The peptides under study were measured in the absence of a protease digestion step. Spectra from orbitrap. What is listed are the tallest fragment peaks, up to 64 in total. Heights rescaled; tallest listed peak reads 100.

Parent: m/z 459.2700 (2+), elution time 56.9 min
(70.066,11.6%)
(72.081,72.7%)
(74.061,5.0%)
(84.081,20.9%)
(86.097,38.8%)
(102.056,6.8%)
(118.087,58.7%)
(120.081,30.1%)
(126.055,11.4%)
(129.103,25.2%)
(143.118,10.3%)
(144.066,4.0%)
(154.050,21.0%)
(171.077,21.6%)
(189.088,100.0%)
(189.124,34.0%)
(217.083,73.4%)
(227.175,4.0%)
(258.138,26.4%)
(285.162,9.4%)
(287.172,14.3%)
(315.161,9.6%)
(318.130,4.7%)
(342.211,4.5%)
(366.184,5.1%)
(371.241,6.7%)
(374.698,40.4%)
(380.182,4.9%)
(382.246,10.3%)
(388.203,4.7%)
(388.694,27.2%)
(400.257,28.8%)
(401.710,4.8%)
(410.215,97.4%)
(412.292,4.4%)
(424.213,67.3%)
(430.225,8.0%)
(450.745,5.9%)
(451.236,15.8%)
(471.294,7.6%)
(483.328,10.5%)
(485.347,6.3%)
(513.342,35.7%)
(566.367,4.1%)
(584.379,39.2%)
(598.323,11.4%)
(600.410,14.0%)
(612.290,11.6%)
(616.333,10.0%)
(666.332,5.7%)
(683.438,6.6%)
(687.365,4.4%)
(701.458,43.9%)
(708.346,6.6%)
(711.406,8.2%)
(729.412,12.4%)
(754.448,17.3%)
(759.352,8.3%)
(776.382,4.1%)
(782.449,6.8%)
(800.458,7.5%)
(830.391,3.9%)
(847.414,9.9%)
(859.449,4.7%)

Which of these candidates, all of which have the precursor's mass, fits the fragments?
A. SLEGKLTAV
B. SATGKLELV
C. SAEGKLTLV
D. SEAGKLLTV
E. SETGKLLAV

Selected: E, SETGKLLAV. The matched b and y ions number 4 for A, 3 for B, 3 for C, 4 for D and 9 for E.

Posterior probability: 0.99
Explained peaks: y1 118.087 | y2 189.124 | y6 600.410 | y7 701.458 | b2 217.083 | b3 318.130 | b6 616.333 | b7 729.412 | b8 800.458 | b6-H2O 598.323 | b7-H2O 711.406 | b8-H2O 782.449 | a2 189.088 | int. LL 227.175 | int. TGK 287.172 | int. TGKL 400.257 | int. GKLL 412.292 | V immonium 72.081 | T immonium 74.061 | K-NH3 immonium 84.081 | L/I immonium 86.097 | E immonium 102.056